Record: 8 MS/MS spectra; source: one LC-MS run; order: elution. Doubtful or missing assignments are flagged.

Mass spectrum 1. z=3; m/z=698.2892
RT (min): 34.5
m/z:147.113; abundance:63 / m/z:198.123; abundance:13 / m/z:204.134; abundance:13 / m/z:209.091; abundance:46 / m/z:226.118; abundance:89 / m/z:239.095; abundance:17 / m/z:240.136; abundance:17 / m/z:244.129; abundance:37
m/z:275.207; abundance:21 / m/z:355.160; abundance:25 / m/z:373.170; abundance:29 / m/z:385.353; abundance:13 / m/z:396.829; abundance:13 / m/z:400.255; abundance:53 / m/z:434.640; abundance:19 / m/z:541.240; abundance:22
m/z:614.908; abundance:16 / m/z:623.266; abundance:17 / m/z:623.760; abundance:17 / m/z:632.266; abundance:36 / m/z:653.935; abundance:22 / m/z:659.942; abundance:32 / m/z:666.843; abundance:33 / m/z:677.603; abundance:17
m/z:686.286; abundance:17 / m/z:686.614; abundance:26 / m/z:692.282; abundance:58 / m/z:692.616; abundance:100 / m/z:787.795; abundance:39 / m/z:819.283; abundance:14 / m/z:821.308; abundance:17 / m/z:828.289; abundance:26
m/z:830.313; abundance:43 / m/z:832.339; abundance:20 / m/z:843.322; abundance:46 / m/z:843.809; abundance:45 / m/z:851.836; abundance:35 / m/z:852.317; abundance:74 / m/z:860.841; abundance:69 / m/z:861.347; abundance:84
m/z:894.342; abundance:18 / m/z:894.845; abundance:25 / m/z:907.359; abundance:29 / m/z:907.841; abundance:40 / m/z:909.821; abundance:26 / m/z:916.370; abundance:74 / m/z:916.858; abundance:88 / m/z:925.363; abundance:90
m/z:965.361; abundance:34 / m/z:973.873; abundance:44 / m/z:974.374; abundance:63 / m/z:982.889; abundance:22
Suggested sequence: DKEGGNNDTGWENAEYKK with a calcium ion in place of two protons (+37.947 Da) (unlocalised)
Match confidence: 0.40
Neutral mass: 2091.846 Da
Ion assignments: 147.11 (y1), 275.21 (y2), 632.27 (y10++), 832.34 (y14++), 860.84 (y15++), 925.36 (y16++), 659.94 (y17+++), 244.13 (b2), 373.17 (b3), 830.31 (b8), 828.29 (b15++), 909.82 (b16++), 973.87 (b17++), 623.27 (y10-H2O++), 623.76 (y10-NH3++), 851.84 (y15-H2O++), 852.32 (y15-NH3++), 916.37 (y16-H2O++), 916.86 (y16-NH3++), 226.12 (b2-H2O), 355.16 (b3-H2O), 819.28 (b15-H2O++), 965.36 (b17-NH3++), 692.28 (p-H2O+++), 692.62 (p-NH3+++), 861.35 (y15++ isotope), 974.37 (b17++ isotope)

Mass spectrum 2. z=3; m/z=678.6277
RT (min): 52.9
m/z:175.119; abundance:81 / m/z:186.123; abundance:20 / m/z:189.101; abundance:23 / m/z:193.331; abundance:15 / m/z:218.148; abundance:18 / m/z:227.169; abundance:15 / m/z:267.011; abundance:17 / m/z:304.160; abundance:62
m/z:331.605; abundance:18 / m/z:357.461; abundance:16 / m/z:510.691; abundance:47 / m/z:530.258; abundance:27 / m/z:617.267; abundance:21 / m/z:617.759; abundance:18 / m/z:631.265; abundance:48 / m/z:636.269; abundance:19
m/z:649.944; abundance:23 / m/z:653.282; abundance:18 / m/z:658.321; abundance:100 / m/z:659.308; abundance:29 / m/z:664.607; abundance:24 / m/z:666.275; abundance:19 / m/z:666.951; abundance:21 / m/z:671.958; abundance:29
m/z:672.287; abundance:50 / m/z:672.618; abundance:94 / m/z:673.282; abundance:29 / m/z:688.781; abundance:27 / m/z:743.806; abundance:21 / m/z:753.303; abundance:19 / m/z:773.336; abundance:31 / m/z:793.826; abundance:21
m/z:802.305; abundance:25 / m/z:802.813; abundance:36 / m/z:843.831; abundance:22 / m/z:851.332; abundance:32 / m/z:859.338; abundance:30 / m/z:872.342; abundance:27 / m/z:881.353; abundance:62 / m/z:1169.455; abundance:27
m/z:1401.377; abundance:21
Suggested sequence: SGKGTAMAYDQIDGAPEER, carrying a potassium ion in place of a proton (+37.956 Da) at an undetermined site
Match confidence: 0.40
Neutral mass: 2032.861 Da
Ion assignments: 175.12 (y1), 304.16 (y2), 530.26 (y4), 658.32 (y6), 773.34 (y7), 881.35 (y16++), 510.69 (b10++), 631.27 (b12++), 688.78 (b13++), 793.83 (y14-NH3++), 843.83 (y15-H2O++), 872.34 (y16-H2O++), 743.81 (b15-H2O++), 672.62 (p-H2O+++), 186.12 (internal GK)

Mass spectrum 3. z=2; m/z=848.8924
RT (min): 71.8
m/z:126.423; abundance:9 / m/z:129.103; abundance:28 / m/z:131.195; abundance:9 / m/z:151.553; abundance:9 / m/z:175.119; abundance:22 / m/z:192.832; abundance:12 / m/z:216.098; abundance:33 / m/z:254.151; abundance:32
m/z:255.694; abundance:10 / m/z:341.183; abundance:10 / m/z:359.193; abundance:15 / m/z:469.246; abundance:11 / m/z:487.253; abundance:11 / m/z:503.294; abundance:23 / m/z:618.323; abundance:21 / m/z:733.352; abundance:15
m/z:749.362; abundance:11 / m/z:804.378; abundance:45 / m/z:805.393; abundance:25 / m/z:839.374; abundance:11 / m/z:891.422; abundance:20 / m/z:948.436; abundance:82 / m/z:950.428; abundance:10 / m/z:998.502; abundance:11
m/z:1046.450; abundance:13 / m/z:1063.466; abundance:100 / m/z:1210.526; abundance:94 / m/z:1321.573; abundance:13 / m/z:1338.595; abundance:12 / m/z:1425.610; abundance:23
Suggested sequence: ASLSQFN(deam)GSADDTNIR
Match confidence: 0.99
Theoretical neutral mass: 1695.7700 Da
Protein's organism: Bacillus atrophaeus
Neutral mass: 1695.770 Da
Ion assignments: 175.12 (y1), 503.29 (y4), 618.32 (y5), 733.35 (y6), 804.38 (y7), 891.42 (y8), 948.44 (y9), 1063.47 (y10), 1210.53 (y11), 1338.60 (y12), 1425.61 (y13), 359.19 (b4), 487.25 (b5), 1046.45 (y10-NH3), 1321.57 (y12-NH3), 254.15 (b3-H2O), 341.18 (b4-H2O), 469.25 (b5-H2O), 216.10 (internal SQ)

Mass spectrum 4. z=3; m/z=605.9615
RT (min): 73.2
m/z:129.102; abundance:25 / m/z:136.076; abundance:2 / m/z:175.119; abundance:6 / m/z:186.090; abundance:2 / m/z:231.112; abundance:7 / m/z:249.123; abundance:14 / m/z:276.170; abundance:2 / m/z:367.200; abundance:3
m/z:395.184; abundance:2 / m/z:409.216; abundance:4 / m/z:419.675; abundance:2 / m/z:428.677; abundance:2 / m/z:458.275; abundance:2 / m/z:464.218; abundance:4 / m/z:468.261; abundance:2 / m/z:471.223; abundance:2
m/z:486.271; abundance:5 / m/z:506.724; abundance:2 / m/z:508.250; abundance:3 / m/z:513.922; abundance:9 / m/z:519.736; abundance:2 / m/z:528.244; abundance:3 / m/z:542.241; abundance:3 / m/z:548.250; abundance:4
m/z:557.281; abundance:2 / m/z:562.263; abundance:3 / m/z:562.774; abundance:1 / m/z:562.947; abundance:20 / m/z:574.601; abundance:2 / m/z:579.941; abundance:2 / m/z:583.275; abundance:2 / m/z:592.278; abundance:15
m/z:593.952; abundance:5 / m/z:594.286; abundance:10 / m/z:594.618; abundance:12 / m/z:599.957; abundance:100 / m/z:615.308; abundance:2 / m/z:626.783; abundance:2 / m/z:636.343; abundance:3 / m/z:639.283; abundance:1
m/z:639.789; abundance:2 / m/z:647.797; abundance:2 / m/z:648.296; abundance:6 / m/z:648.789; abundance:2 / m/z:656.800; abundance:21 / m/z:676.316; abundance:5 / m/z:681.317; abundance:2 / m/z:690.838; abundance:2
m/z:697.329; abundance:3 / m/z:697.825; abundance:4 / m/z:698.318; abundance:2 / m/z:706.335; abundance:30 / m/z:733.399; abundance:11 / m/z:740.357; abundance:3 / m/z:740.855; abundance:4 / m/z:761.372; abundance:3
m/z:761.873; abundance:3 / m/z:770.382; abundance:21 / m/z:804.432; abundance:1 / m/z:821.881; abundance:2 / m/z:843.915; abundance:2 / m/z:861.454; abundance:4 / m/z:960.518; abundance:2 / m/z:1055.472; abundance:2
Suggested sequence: EFKVEANVGAPQVAYR, carrying a calcium ion in place of two protons (+37.947 Da) at an undetermined site
Match confidence: 0.90
Protein's organism: Bacillus atrophaeus
Neutral mass: 1814.863 Da
Ion assignments: 175.12 (y1), 409.22 (y3), 636.34 (y5), 733.40 (y6), 367.20 (y6++), 804.43 (y7), 861.45 (y8), 960.52 (y9), 656.80 (y12++), 706.34 (y13++), 471.22 (y13+++), 770.38 (y14++), 513.92 (y14+++), 843.92 (y15++), 562.95 (y15+++), 428.68 (b7++), 506.72 (b9++), 542.24 (b10++), 647.80 (y12-H2O++), 648.30 (y12-NH3++), 697.33 (y13-H2O++), 697.83 (y13-NH3++), 761.37 (y14-H2O++), 761.87 (y14-NH3++), 486.27 (b4-H2O), 419.68 (b7-H2O++), 249.12 (a2), 599.96 (p-H2O+++), 276.17 (internal FK), 136.08 (Y immonium)

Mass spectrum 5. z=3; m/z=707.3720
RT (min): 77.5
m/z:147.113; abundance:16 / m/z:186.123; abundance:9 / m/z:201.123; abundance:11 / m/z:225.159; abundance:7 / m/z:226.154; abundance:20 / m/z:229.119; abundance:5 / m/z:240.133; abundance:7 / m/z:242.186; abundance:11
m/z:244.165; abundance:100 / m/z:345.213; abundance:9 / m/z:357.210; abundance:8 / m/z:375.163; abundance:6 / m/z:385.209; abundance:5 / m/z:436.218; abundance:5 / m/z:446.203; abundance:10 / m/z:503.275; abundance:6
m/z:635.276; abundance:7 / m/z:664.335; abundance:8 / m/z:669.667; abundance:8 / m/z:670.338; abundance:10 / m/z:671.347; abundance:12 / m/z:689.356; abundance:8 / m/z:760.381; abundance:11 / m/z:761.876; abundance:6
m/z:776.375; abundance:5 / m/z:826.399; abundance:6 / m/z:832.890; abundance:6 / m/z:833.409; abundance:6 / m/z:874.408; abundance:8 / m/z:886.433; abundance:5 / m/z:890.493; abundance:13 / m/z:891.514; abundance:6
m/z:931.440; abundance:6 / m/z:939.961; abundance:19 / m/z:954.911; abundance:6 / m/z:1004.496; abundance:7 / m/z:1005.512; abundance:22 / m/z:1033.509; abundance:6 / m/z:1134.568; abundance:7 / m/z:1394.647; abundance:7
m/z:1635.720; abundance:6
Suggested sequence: LKDIEKMQEN(deam)GTFEVLPK
Match confidence: 0.90
Theoretical neutral mass: 2119.0871 Da
Protein's organism: Bacillus atrophaeus
Neutral mass: 2119.094 Da
Ion assignments: 147.11 (y1), 244.17 (y2), 890.49 (y8), 1005.51 (y9), 503.28 (y9++), 1134.57 (y10), 939.96 (y16++), 242.19 (b2), 357.21 (b3), 832.89 (b14++), 226.15 (y2-H2O), 931.44 (y16-NH3++), 225.16 (b2-NH3), 201.12 (internal DI-CO), 229.12 (internal DI)

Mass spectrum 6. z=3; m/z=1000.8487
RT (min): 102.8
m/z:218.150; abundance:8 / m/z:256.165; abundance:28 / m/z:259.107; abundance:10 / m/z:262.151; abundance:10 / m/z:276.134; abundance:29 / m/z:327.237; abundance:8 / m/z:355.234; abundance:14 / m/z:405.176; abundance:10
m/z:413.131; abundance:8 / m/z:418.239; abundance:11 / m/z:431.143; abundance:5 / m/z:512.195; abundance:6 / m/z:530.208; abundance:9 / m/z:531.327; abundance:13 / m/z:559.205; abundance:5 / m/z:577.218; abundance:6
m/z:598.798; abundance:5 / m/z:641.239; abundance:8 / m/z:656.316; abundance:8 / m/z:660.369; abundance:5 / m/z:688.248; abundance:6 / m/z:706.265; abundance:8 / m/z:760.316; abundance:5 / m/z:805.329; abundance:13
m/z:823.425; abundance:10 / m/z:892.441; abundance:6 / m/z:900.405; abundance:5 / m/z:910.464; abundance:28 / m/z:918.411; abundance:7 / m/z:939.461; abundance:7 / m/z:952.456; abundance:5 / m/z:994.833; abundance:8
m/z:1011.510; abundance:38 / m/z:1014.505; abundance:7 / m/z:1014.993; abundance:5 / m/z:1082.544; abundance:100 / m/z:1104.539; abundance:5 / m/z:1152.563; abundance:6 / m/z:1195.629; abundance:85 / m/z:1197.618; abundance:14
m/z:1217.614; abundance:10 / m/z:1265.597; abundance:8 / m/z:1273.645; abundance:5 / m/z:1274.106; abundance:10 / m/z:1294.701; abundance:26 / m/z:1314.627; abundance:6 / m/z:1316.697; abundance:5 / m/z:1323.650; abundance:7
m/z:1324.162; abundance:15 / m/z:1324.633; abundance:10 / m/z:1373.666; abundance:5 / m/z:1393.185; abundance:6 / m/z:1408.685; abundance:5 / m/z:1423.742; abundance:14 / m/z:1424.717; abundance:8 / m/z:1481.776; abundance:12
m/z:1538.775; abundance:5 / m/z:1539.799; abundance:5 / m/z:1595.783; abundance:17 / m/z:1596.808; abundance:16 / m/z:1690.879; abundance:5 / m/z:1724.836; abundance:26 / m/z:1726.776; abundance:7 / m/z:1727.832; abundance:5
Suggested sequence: ALAVVNEYLGKDYPLVINGEKVETEAK plus a potassium ion in place of a proton (+37.956 Da), site not determined
Match confidence: 0.40
Neutral mass: 2999.524 Da
Ion assignments: 218.15 (y2), 1104.54 (y10), 1217.61 (y11), 1316.70 (y12), 1014.51 (y18++), 1152.56 (y20++), 1274.11 (y22++), 1323.65 (y23++), 1408.69 (y25++), 256.17 (b3), 355.23 (b4), 656.32 (b12++), 892.44 (b16++), 1265.60 (y22-NH3++), 1314.63 (y23-H2O++), 327.24 (a4), 994.83 (p-H2O+++), 1324.16 (y23++ isotope)

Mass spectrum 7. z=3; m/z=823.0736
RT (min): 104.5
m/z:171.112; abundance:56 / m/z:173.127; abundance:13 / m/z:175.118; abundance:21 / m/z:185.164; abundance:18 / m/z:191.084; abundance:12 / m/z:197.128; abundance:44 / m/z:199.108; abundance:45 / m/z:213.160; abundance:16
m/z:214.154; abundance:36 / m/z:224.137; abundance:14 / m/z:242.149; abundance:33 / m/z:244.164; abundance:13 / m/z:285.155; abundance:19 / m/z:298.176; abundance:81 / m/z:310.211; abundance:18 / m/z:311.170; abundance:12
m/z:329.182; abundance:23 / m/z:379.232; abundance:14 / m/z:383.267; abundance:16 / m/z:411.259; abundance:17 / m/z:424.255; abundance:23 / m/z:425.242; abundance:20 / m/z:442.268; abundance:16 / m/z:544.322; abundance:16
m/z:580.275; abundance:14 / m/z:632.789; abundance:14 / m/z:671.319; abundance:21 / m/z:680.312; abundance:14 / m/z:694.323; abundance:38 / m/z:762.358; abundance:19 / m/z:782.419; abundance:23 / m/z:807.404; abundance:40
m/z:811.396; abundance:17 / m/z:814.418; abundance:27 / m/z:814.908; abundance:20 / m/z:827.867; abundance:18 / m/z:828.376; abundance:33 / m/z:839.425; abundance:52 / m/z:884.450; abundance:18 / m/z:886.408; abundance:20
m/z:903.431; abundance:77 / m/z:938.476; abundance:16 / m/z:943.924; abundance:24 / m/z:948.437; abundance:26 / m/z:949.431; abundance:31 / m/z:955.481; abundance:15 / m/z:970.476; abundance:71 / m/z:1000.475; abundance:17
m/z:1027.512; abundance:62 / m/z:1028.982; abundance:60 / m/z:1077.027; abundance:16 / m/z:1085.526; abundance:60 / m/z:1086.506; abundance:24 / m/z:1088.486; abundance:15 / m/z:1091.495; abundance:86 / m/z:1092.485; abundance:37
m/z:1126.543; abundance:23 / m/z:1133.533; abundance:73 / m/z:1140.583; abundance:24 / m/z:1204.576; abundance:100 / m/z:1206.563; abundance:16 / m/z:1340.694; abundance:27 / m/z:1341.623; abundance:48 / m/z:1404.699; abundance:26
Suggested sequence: TPVLGLDVW(ox)EHAYYLNYQNR
Match confidence: 0.70
Neutral mass: 2466.199 Da
Ion assignments: 175.12 (y1), 580.28 (y4), 694.32 (y5), 807.40 (y6), 970.48 (y7), 1133.53 (y8), 1204.58 (y9), 1341.62 (y10), 671.32 (y10++), 886.41 (y13++), 943.92 (y14++), 1000.48 (y15++), 1028.98 (y16++), 1085.53 (y17++), 199.11 (b2), 298.18 (b3), 411.26 (b4), 827.87 (y12-H2O++), 828.38 (y12-NH3++), 1077.03 (y17-NH3++), 1126.54 (y18-NH3++), 171.11 (a2), 383.27 (a4), 185.16 (internal VL-CO), 197.13 (internal PV), 213.16 (internal VL), 310.21 (internal PVL)

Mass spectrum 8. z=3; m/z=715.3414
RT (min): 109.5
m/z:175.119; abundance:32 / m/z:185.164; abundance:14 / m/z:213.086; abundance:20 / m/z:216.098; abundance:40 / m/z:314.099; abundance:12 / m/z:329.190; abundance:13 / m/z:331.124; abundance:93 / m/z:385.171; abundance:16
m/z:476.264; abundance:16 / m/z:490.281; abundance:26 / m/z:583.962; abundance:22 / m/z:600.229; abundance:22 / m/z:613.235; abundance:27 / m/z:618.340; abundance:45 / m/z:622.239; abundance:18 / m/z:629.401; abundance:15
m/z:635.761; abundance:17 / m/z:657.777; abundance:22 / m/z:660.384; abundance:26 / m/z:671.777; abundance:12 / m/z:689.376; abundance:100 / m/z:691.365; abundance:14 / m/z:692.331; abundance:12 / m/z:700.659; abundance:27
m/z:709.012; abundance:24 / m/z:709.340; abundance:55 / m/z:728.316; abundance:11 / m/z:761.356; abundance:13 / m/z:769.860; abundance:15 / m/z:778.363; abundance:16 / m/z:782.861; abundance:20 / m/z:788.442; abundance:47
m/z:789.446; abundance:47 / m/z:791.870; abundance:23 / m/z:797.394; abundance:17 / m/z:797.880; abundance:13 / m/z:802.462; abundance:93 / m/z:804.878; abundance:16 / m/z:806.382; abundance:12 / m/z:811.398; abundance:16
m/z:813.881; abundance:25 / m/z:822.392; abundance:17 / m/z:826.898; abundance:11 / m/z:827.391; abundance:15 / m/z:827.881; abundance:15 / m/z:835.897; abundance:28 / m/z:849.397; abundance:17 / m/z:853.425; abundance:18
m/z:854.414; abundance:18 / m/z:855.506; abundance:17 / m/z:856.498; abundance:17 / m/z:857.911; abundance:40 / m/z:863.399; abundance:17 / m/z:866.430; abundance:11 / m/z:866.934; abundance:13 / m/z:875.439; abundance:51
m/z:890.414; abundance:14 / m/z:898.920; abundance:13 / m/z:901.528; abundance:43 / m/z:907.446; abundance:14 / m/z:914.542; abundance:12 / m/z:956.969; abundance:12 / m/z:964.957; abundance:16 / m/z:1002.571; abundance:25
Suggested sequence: TNDVAGDGTTTATVLAQAMIR with a potassium ion in place of a proton (+37.956 Da) (unlocalised)
Match confidence: 0.90
Protein's organism: Bacillus atrophaeus
Neutral mass: 2143.002 Da
Ion assignments: 175.12 (y1), 490.28 (y4), 618.34 (y5), 689.38 (y6), 802.46 (y7), 901.53 (y8), 1002.57 (y9), 822.39 (y16++), 857.91 (y17++), 907.45 (y18++), 964.96 (y19++), 216.10 (b2), 331.12 (b3), 813.88 (y16-NH3++), 849.40 (y17-NH3++), 314.10 (b3-NH3), 709.34 (p-H2O+++)

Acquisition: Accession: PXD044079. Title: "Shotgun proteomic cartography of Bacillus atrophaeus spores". The sample derives from Bacillus atrophaeus ATCC 9372. Recorded for this sample: strain: ATCC 9372; material: spores; extract: SDS-PAGE single band, trypsin digest. The protease here was trypsin. MS used: Q Exactive HF.